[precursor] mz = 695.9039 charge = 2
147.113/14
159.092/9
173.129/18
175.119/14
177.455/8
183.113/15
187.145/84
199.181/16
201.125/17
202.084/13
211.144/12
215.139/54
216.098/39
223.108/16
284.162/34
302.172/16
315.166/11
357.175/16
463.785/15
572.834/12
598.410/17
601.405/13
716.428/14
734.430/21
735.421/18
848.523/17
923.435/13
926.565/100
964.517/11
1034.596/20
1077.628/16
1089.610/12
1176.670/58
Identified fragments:
175.119 y1 +R
601.405 y5
716.428 y6 +D
926.565 y8 +PL
463.785 y8^2
1089.610 y9 +Y
1176.670 y10 +S
215.139 b2 +TL
302.172 b3 +S
284.162 b3-H2O
187.145 a2
173.129 internal-LS-CO
183.113 internal-LS-H2O
201.125 internal-LS
211.144 internal-PL
Rank 1: TLSYPLDLLSIR, 99%
Formula: C64H107N15O19
Cleavages seen: 6 of 11
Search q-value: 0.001
Neutral mass: 1389.793 Da

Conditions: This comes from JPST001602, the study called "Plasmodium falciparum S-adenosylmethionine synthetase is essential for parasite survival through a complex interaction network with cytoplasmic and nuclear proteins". Sample conditions: organism: Plasmodium falciparum; strain: NF54; extract: streptavidin pull-down of biotinylated proteins; method: nanoLC-MS/MS Orbitrap Exploris 480 DDA positive mode. Enzyme: trypsin. Fragmentation | HCD.